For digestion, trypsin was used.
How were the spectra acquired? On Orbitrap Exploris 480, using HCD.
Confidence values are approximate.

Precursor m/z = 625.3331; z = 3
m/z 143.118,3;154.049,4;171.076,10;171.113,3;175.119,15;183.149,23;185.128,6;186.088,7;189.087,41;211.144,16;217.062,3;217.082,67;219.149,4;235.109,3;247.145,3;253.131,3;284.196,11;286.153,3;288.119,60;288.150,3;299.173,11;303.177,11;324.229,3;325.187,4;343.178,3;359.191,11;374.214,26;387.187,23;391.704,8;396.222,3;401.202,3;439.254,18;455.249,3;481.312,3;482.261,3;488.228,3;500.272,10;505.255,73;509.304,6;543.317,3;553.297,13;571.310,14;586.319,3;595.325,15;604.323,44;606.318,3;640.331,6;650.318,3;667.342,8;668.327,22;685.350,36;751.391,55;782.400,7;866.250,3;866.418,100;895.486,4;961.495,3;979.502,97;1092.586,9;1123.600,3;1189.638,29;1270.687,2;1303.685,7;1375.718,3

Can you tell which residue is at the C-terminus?
Arginine (R).

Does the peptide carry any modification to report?
No, nothing to report.

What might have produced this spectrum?
SEAVLANPLLDFVMAQR, probability 99%

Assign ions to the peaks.
int. AV-CO at 143.118 | int. AV at 171.113 | y1 at 175.119 | int. PL-CO at 183.149 | int. LA at 185.128 | int. AN at 186.088 | a2 at 189.087 | int. PL at 211.144 | b2 at 217.082 | int. FV-CO at 219.149 | int. FV at 247.145 | y4 2+ at 253.131 | int. AVL at 284.196 | y2-NH3 at 286.153 | b3 at 288.119 | int. LAN at 299.173 | y2 at 303.177 | int. PLL at 324.229 | int. NPL at 325.187 | a4 at 359.191 | y3 at 374.214 | b4 at 387.187 | int. LANP at 396.222 | int. PLLD at 439.254 | b5-H2O at 482.261 | y4-NH3 at 488.228 | b5 at 500.272 | y4 at 505.255 | a6 at 543.317 | b6-H2O at 553.297 | b6 at 571.310 | y10-H2O 2+ at 586.319 | y10 2+ at 595.325 | y5 at 604.323 | b7-H2O at 667.342 | b7-NH3 at 668.327 | b7 at 685.350 | y6 at 751.391 | b8 at 782.400 | y7 at 866.418 | b9 at 895.486 | y8-H2O at 961.495 | y8 at 979.502 | y9 at 1092.586 | b11 at 1123.600 | y10 at 1189.638 | y11 at 1303.685